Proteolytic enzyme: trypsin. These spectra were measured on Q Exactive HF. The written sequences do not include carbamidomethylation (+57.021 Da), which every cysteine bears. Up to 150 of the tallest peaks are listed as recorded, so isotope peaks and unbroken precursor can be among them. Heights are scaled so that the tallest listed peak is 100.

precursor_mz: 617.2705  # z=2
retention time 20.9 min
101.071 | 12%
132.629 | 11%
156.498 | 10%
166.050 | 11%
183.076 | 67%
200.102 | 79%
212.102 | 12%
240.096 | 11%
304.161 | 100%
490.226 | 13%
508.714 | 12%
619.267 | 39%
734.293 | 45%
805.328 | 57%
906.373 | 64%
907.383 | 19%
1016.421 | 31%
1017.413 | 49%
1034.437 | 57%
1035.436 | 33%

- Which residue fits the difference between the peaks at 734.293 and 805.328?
  Subtraction gives 71.035, which matches the residue mass of alanine (A) (71.037).

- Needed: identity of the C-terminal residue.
  Arginine, i.e. R.

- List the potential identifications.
  - AQQTADEAN(deam)ER 0.99

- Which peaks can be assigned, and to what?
  101.07 imm(Q); 183.08 b2-NH3; 200.10 b2; 304.16 y2; 490.23 y4; 508.71 y9-H2O 2+; 619.27 y5; 734.29 y6; 805.33 y7; 906.37 y8; 907.38 y8 isotope; 1016.42 y9-H2O; 1017.41 y9-NH3; 1034.44 y9; 1035.44 y9 isotope

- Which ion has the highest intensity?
  m/z 304.161, ion y2, the last 2 residues (ER), charge 1+.

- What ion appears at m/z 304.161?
  Ion y2 is the peak at m/z 304.161: the last 2 residues (ER), charge 1+.